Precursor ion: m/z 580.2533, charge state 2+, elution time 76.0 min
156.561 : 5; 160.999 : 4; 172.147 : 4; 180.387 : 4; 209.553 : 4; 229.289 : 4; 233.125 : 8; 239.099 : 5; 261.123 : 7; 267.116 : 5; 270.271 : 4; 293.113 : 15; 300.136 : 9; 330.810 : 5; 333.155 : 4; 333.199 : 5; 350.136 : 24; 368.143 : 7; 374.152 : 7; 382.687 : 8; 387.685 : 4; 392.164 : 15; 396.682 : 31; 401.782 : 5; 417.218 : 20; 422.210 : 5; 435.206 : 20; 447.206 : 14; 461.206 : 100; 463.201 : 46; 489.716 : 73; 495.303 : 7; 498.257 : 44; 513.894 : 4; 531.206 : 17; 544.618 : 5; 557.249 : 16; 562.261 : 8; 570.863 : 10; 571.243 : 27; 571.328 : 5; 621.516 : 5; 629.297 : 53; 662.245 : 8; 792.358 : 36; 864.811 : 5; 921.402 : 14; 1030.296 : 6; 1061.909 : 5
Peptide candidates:
* GRFHMYEGY 0.99
Modified residues: none | Calculated mass: 1158.4917 Da | Error: +0.3 ppm | Cleavages seen: 5 of 8 | From protein: Purine nucleoside phosphorylase (PNP, P00491) | Protein positions: 83-91 | Residues whose order the peaks leave open: G1-H4
Fragment annotation: 461.21 = b7²⁺; 489.72 = b8²⁺; 629.30 = b5; 498.26 = b4; 792.36 = b6; 396.68 = b6²⁺; 571.24 = precursor-H2O²⁺; 350.14 = y3-H2O; 531.21 = y4; 293.11 = internal-YE; 921.40 = b7; 662.25 = y5; 368.14 = y3; 333.20 = a3; 239.10 = y2

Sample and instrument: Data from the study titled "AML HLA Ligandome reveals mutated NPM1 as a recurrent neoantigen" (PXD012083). Organism of origin: Homo sapiens. Sample conditions: material: peripheral blood mononuclear cells; clinical group: acute myeloid leukemia; extract: HLA-bound peptides (immunoprecipitation). Prep note: protease digestion skipped. Ion dissociation was performed by CID.